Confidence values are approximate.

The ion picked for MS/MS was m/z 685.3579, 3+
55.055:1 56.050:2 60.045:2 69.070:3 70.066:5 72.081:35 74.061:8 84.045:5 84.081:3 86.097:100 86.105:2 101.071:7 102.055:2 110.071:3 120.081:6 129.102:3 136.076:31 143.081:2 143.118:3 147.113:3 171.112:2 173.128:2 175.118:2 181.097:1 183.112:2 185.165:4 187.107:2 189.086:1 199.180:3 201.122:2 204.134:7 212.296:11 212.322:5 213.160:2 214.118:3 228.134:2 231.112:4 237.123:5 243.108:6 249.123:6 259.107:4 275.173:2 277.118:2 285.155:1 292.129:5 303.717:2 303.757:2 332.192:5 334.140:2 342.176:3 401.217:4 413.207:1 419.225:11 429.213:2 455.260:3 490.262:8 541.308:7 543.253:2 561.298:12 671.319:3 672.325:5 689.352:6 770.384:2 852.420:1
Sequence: EFGLNQVIISTYQAASGAGK (very strong, 99%)
Calculated monoisotopic mass: 2053.0480 Da | Precursor error: +1.9 ppm | Intensity explained: 85% | Cleavages seen: 11 of 19 | Source protein: Aspartate-semialdehyde dehydrogenase (asd, A0A3F3GXW5) | Neutral mass: 2053.052 Da | Stretches of unproven order: E1-F2, L4-T11
Ion assignments:
* 60.045 = imm(S)
* 72.081 = imm(V)
* 74.061 = y1++
* 84.045 = imm(E-H2O)
* 84.081 = imm(K-NH3)
* 86.097 = imm(L/I)
* 101.071 = imm(Q)
* 102.055 = a1
* 120.081 = imm(F)
* 129.102 = y1-H2O
* 136.076 = imm(Y)
* 143.081 = internal-AA
* 143.118 = internal-GL-CO
* 147.113 = y1
* 171.112 = internal-GL
* 173.128 = internal-IS-CO
* 183.112 = internal-IS-H2O
* 185.165 = internal-VI-CO
* 187.107 = y2-NH3
* 189.086 = internal-ST
* 201.122 = internal-IS
* 204.134 = y2
* 213.160 = internal-VI
* 228.134 = internal-LN
* 237.123 = y6-NH3++
* 243.108 = internal-NQ
* 249.123 = a2
* 259.107 = b2-H2O
* 275.173 = y3
* 277.118 = b2
* 285.155 = internal-GLN
* 292.129 = internal-YQ
* 332.192 = y4
* 334.140 = b3
* 342.176 = internal-NQV
* 401.217 = y5-H2O
* 419.225 = y5
* 429.213 = b4-H2O
* 455.260 = internal-LNQV
* 490.262 = y6
* 543.253 = b5-H2O
* 561.298 = y7
* 671.319 = b6-H2O
* 672.325 = y8-NH3
* 689.352 = y8
* 770.384 = b7-H2O
* 852.420 = y9

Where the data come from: organism=Fructobacillus tropaeoli. Enzyme used for proteolysis: trypsin. Mass spectrometer: Q Exactive HF. Fragmentation method: HCD.